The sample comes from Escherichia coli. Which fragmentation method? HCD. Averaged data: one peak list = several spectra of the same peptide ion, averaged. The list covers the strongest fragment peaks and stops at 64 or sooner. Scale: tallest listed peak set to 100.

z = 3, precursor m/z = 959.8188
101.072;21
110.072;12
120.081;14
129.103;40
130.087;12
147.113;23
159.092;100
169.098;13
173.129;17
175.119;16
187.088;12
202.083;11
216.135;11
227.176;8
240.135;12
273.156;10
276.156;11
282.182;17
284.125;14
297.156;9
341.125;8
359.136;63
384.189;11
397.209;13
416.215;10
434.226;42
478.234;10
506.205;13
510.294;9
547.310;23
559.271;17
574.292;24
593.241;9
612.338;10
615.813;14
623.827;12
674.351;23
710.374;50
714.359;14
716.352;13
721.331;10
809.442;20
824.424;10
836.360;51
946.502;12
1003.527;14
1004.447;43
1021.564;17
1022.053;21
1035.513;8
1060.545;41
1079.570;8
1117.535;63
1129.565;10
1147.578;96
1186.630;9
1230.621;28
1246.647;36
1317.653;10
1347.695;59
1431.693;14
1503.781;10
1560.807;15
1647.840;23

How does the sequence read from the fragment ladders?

Precursor m/z 959.8188 at 3+ works out to 2876.435 Da neutral mass.

y series, C-terminal residue first, counted from water plus a proton (19.018):
y1 147.113: +128.095 = K
y2 276.156: +129.043 = E
y4 434.226: +158.070 = tentatively A + S, or G + T, order unknown
y5 547.310: +113.084 = L/I
y6 710.374: +163.064 = Y
y7 809.442: +99.068 = V
y8 946.502: +137.060 = H
y9 1003.527: +57.025 = G
y10 1060.545: +57.018 = G
y11 1147.578: +87.033 = S
y12 1246.647: +99.069 = V
y13 1347.695: +101.048 = T
y? 1503.781: +156.086 = tentatively R, or G + V, order unknown
y? 1560.807: +57.026 = G
y? 1647.840: +87.033 = S
Subtracting the last y ion from MH+: 1229.60 = an unread stretch

The b ions, taken from the N-terminus, build up from a proton (1.007):
b? 359.136: +358.129 = an unread stretch
b? 506.205: +147.069 = F
b? 593.241: +87.036 = S
b? 721.331: +128.090 = K
b? 836.360: +115.029 = D
b? 1004.447: +168.087 = tentatively A + P, order unknown
b? 1117.535: +113.088 = L/I
b? 1230.621: +113.086 = L/I
b? 1317.653: +87.032 = S
b? 1431.693: +114.040 = maybe N, or G + G

The complement of y 1503.781 lies 57.02 from b 1431.693: G
The complement of y 1347.695 lies 99.06 from b 1431.693: V

What the steps support is [358.129]FSKD[168.087]LLSGGVTVSGGHVYL[158.070]EK; they leave the rest open. L stands for leucine or isoleucine, which have the same mass.

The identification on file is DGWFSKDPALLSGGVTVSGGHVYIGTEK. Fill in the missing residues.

358.129: DGW, 358.128 by calculation
168.087: PA, 168.090 by calculation
158.070: GT, 158.069 by calculation
Peptide mass: 2876.434 Da (calculated).

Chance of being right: 0.99
Peak identities: 147.11: y1; 276.16: y2; 434.23: y4; 547.31: y5; 710.37: y6; 809.44: y7; 946.50: y8; 1003.53: y9; 1060.55: y10; 1147.58: y11; 574.29: y11(2+); 1246.65: y12; 623.83: y12(2+); 1347.70: y13; 674.35: y13(2+); 1503.78: y15; 1560.81: y16; 1647.84: y17; 824.42: y17(2+); 1186.63: y24(2+); 359.14: b3; 506.21: b4; 593.24: b5; 721.33: b6; 836.36: b7; 1004.45: b9; 1117.54: b10; 559.27: b10(2+); 1230.62: b11; 615.81: b11(2+); 1317.65: b12; 1431.69: b14; 716.35: b14(2+); 129.10: y1-18; 130.09: y1-17; 416.22: y4-18; 1129.57: y11-18; 341.13: b3-18; 169.10: int PA; 202.08: int SGG; 216.14: int SK; 227.18: int LL; 282.18: int PAL; 284.13: int DPA; 397.21: int DPAL; 478.23: int FSKD; 110.07: imm. H; 120.08: imm. F; 159.09: imm. W